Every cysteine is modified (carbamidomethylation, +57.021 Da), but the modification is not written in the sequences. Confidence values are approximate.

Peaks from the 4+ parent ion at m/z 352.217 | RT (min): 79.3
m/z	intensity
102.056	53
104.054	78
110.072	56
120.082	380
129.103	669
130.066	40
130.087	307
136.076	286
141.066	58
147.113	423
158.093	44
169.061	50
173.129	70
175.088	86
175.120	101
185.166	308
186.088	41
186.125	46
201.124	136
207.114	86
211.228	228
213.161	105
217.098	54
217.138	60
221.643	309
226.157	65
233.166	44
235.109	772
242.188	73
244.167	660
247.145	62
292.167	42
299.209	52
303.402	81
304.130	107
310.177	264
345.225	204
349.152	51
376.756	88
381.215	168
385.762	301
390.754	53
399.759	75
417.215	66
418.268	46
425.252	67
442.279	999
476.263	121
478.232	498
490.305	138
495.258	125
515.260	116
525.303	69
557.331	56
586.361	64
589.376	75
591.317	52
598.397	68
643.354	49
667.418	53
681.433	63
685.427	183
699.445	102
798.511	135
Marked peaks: 147.113 = y1 +K; 310.177 = y2 +Y; 381.215 = y3 +A; 495.258 = y4 +N; 242.188 = b2 +LK; 598.397 = b5 +KLD; 699.445 = b6 +T; 798.511 = b7 +V; 399.759 = b7(2+); 129.103 = y1-18; 130.087 = y1-17; 292.167 = y2-18; 478.232 = y4-17; 591.317 = y5-17; 681.433 = b6-18; 390.754 = b7-18(2+); 349.152 = internal NAY; 136.076 = imm(Y)
Candidate peptides: {"LKKLDTVINAYK": 0.99}
Modified residues: none; Explained intensity: 33%; Observed mass: 1404.839 Da

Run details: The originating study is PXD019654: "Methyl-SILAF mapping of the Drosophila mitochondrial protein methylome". Taxon: Drosophila melanogaster. Peptides were generated by digestion with trypsin. MS/MS fragmentation: HCD.